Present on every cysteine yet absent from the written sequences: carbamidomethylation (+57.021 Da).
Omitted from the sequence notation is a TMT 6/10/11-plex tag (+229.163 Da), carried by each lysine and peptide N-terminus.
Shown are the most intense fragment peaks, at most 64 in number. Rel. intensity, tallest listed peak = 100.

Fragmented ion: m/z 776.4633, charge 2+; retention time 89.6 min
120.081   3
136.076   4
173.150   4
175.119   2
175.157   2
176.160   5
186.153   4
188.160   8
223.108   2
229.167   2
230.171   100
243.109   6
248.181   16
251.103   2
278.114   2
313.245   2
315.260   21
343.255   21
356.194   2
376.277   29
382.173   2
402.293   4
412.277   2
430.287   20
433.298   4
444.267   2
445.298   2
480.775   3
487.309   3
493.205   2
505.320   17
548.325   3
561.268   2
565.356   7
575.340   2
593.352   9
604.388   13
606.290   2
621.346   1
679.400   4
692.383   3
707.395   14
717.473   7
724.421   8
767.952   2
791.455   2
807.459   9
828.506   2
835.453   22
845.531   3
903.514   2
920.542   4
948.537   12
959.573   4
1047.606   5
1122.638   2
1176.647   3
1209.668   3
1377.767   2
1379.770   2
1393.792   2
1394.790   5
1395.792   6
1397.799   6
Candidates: {"LSYNQLVEK": 0.99}
Calculated mass: 1550.9074 Da | Mass error: +3.0 ppm | From protein: Ubiquitin carboxyl-terminal hydrolase MINDY-1 (Mindy1, Q76LS9) | Residues: 256-264 | Organism: Mus musculus
Matched peaks:
120.081   3 "?"
136.076   4 "imm Y"
173.150   4 "?"
175.119   2 "?"
175.157   2 "?"
176.160   5 "?"
186.153   4 "?"
188.160   8 "?"
223.108   2 "SY-CO internal"
229.167   2 "?"
230.171   100 "cleaved tag"
243.109   6 "NQ internal"
248.181   16 "?"
251.103   2 "SY internal"
278.114   2 "YN internal"
313.245   2 "?"
315.260   21 "a1"
343.255   21 "b1"
356.194   2 "NQL internal"
376.277   29 "y1"
382.173   2 "?"
402.293   4 "a2"
412.277   2 "b2-H2O"
430.287   20 "b2"
433.298   4 "?"
444.267   2 "?"
445.298   2 "?"
480.775   3 "?"
487.309   3 "y2-H2O"
493.205   2 "SYNQ internal"
505.320   17 "y2"
548.325   3 "?"
561.268   2 "?"
565.356   7 "a3"
575.340   2 "b3-H2O"
593.352   9 "b3"
604.388   13 "y3"
606.290   2 "?"
621.346   1 "?"
679.400   4 "a4"
692.383   3 "?"
707.395   14 "b4"
717.473   7 "y4"
724.421   8 "?"
767.952   2 "precursor-NH3++"
791.455   2 "?"
807.459   9 "a5"
828.506   2 "y5-NH3"
835.453   22 "b5"
845.531   3 "y5"
903.514   2 "?"
920.542   4 "a6"
948.537   12 "b6"
959.573   4 "y6"
1047.606   5 "b7"
1122.638   2 "y7"
1176.647   3 "b8"
1209.668   3 "y8"
1377.767   2 "?"
1379.770   2 "?"
1393.792   2 "?"
1394.790   5 "?"
1395.792   6 "?"
1397.799   6 "?"

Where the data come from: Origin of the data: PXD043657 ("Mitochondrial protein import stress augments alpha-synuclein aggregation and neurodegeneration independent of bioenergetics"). Sample: Mus musculus. Conditions of this sample: material: spinal cord, Triton X-100 insoluble fraction; extract: 0.5% Triton X-100 insoluble fraction. The proteins underwent trypsin digestion. MS instrument: Orbitrap Fusion Lumos.